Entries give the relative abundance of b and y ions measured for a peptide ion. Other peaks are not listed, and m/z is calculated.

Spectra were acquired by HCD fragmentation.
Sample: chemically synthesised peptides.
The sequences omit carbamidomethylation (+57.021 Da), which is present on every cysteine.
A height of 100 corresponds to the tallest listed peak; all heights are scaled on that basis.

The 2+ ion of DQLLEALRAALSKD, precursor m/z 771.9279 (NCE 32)
> 244.093 [100] b(2)
> 262.140 [22] y(2)
> 349.172 [23] y(3)
> 357.177 [52] b(3)
> 462.256 [9] y(4)
> 470.261 [9] b(4)
> 505.785 [4] b(9)++
> 533.293 [3] y(5)
> 537.301 [2] y(10)++
> 541.304 [2] b(10)++
> 593.843 [6] y(11)++
> 599.304 [3] b(5)
> 604.330 [4] y(6)
> 641.362 [2] b(12)++
> 650.385 [11] y(12)++
> 670.341 [3] b(6)
> 705.409 [4] b(13)++
> 714.414 [15] y(13)++
> 760.431 [8] y(7)
> 873.515 [9] y(8)
> 939.526 [5] b(8)
> 944.552 [21] y(9)
> 1010.563 [4] b(9)
> 1073.595 [38] y(10)
> 1081.600 [16] b(10)
> 1186.679 [29] y(11)
> 1194.684 [27] b(11)
> 1281.716 [17] b(12)
> 1299.763 [14] y(12)

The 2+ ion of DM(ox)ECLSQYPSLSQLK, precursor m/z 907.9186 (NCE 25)
> 147.113 [4] y(1)
> 260.197 [5] y(2)
> 263.070 [14] b(2)
> 388.255 [5] y(3)
> 392.112 [16] b(3)
> 475.287 [19] y(4)
> 552.143 [21] b(4)
> 588.372 [4] y(5)
> 665.227 [16] b(5)
> 675.404 [5] y(6)
> 712.366 [2] y(12)++
> 752.259 [10] b(6)
> 772.456 [100] y(7)
> 776.887 [4] y(13)++
> 880.318 [9] b(7)
> 935.520 [52] y(8)
> 1043.381 [24] b(8)
> 1063.578 [18] y(9)
> 1150.610 [59] y(10)
> 1263.694 [18] y(11)
> 1340.550 [2] b(11)
> 1423.725 [13] y(12)
> 1552.768 [8] y(13)

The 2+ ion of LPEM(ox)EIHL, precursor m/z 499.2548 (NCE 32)
> 132.102 [3] y(1)
> 211.144 [4] b(2)
> 269.161 [25] y(2)
> 382.245 [6] y(3)
> 433.707 [7] b(7)++
> 442.713 [100] y(7)++
> 511.287 [4] y(4)
> 616.265 [16] b(5)
> 658.323 [11] y(5)
> 729.349 [4] b(6)
> 787.365 [20] y(6)
> 866.408 [2] b(7)
> 884.418 [15] y(7)

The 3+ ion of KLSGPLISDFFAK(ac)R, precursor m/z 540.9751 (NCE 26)
> 175.119 [7] y(1)
> 208.634 [2] y(3)++
> 242.150 [3] b(5)++
> 242.186 [2] b(2)
> 282.169 [17] y(4)++
> 298.692 [2] b(6)++
> 329.218 [2] b(3)
> 345.224 [15] y(2)
> 355.234 [5] b(7)++
> 355.703 [19] y(5)++
> 386.240 [5] b(4)
> 398.750 [7] b(8)++
> 413.216 [1] y(6)++
> 416.262 [77] y(3)
> 456.263 [5] b(9)++
> 456.732 [5] y(7)++
> 483.293 [5] b(5)
> 513.274 [2] y(8)++
> 529.798 [2] b(10)++
> 563.330 [100] y(4)
> 596.377 [94] b(6)
> 709.461 [40] b(7)
> 710.398 [43] y(5)
> 796.493 [7] b(8)
> 825.425 [33] y(6)
> 911.520 [47] b(9)
> 912.457 [59] y(7)
> 1025.542 [3] y(8)
> 1058.588 [20] b(10)
> 1205.656 [2] b(11)

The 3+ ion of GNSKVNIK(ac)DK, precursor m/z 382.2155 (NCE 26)
> 147.113 [14] y(1)
> 172.072 [14] b(2)
> 216.626 [3] y(3)++
> 262.140 [37] y(2)
> 273.168 [7] y(4)++
> 432.245 [100] y(3)
> 443.771 [13] y(7)++
> 486.267 [5] b(5)
> 487.287 [61] y(8)++
> 544.309 [4] y(9)++
> 545.329 [24] y(4)
> 600.310 [7] b(6)
> 659.372 [30] y(5)
> 713.394 [7] b(7)
> 758.441 [38] y(6)

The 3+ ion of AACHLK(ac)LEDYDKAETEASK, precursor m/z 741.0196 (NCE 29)
> 143.081 [15] b(2)
> 147.113 [32] y(1)
> 234.145 [32] y(2)
> 303.112 [7] b(3)
> 305.182 [28] y(3)
> 362.184 [9] b(6)++
> 432.227 [36] y(8)++
> 440.171 [17] b(4)
> 489.741 [8] y(9)++
> 535.272 [21] y(5)
> 540.761 [6] b(9)++
> 553.255 [31] b(5)
> 571.272 [35] y(10)++
> 628.786 [19] y(11)++
> 664.315 [27] y(6)
> 723.361 [86] b(6)
> 735.352 [100] y(7)
> 749.849 [13] y(13)++
> 834.902 [40] y(14)++
> 836.445 [20] b(7)
> 843.893 [16] b(14)++
> 863.447 [25] y(8)
> 891.444 [22] y(15)++
> 958.938 [16] b(16)++
> 959.973 [41] y(16)++
> 965.487 [21] b(8)
> 978.474 [24] y(9)
> 1039.989 [16] y(17)++
> 1080.514 [41] b(9)
> 1141.537 [6] y(10)
> 1385.607 [8] y(12)